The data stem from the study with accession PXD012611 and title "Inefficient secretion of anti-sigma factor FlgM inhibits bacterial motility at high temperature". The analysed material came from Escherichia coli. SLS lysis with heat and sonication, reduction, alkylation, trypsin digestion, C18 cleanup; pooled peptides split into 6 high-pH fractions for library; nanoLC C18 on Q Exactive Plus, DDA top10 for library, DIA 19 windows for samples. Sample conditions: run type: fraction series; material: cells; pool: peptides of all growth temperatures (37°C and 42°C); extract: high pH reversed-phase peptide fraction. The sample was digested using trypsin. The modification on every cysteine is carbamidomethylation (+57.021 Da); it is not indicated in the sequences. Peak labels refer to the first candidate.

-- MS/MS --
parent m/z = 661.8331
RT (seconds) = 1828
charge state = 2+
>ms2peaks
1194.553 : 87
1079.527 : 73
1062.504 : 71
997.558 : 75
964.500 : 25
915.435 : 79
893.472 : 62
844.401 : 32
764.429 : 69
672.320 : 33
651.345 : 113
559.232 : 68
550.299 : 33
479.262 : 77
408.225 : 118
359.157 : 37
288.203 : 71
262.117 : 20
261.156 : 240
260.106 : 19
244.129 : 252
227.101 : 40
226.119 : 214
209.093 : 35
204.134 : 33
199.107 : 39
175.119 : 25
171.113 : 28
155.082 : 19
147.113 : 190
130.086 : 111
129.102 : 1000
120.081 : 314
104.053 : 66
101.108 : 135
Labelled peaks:
m/z 147.113: y1
m/z 261.156: y2
m/z 408.225: y3
m/z 479.262: y4
m/z 550.299: y5
m/z 651.345: y6
m/z 764.429: y7
m/z 893.472: y8
m/z 964.500: y9
m/z 1079.527: y10
m/z 1194.553: y11
m/z 244.129: b2
m/z 359.157: b3
m/z 559.232: b5
m/z 672.320: b6
m/z 844.401: b8
m/z 915.435: b9
m/z 1062.504: b10
m/z 129.102: y1-H2O
m/z 130.086: y1-NH3
m/z 226.119: b2-H2O
m/z 227.101: b2-NH3
m/z 101.108: a1
m/z 262.117: int. FN
m/z 120.081: imm F
Peptide call: KDDAELTAAFNK (99%)
Calculated mass: 1321.6514 Da | Mass error: +0.2 ppm | Explained intensity: 89% | Bonds covered: 11 of 11 | Protein match: Lysine/arginine/ornithine-binding periplasmic protein (argT, P09551) | Location: 223-234 | Precursor neutral mass: 1321.652 Da | Order not shown by the fragments: none